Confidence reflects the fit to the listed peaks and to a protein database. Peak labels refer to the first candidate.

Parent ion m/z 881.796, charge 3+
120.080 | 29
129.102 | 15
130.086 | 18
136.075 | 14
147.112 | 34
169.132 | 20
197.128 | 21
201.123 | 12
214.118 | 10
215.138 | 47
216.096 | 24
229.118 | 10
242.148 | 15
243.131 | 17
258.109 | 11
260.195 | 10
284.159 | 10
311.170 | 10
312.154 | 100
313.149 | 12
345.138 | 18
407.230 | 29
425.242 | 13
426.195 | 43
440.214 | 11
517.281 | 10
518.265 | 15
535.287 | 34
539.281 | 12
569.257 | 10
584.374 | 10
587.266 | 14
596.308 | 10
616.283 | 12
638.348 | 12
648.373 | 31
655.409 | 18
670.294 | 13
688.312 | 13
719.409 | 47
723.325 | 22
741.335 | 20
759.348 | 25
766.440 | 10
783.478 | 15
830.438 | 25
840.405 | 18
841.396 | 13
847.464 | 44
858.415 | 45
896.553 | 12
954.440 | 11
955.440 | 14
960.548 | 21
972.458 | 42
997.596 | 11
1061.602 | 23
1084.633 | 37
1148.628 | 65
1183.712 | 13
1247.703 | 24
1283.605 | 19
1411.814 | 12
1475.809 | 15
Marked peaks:
147.11,y1
260.20,y2
407.23,y3
535.29,y4
648.37,y5
719.41,y6
847.46,y7
960.55,y8
1061.60,y9
1148.63,y10
1247.70,y11
1475.81,y13
243.13,b2
587.27,b5
688.31,b6
759.35,b7
858.42,b8
972.46,b9
1283.61,b12
129.10,y1-H2O
130.09,y1-NH3
517.28,y4-H2O
518.27,y4-NH3
584.37,y5-CH4SO
655.41,y6-CH4SO
830.44,y7-NH3
896.55,y8-CH4SO
997.60,y9-CH4SO
1084.63,y10-CH4SO
1411.81,y13-CH4SO
312.15,b3-H2O
440.21,b4-H2O
569.26,b5-H2O
670.29,b6-H2O
741.34,b7-H2O
840.41,b8-H2O
841.40,b8-NH3
954.44,b9-H2O
955.44,b9-NH3
215.14,a2
169.13,int(PV-CO)
197.13,int(PV)
201.12,int(IS)
214.12,int(VN)
216.10,int(SQ)
229.12,int(DI)
242.15,int(LQ)
258.11,int(QE)
311.17,int(VNP)
345.14,int(SQE)
426.20,int(NPVD)
Suggested sequence: EISQETAVNPVDIVSTLQALQM[Oxidation]LK 0.99
PTMs: oxidation on M22 | Matched intensity: 87% | Bond coverage: 19 of 23 | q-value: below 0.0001 | Protein: Histone acetyltransferase KAT7 (KAT7, O95251) | Location: 543-566 | Species: Homo sapiens | Neutral mass: 2642.366 Da

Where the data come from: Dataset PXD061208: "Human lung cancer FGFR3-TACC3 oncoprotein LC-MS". The biological material was derived from Homo sapiens. Sample details: strain: A549; material: cell lysate immunoprecipitate; extract: anti-FLAG immunoprecipitation. The digestion used trypsin. MS2 spectra: HCD, acquired on Orbitrap Exploris 480.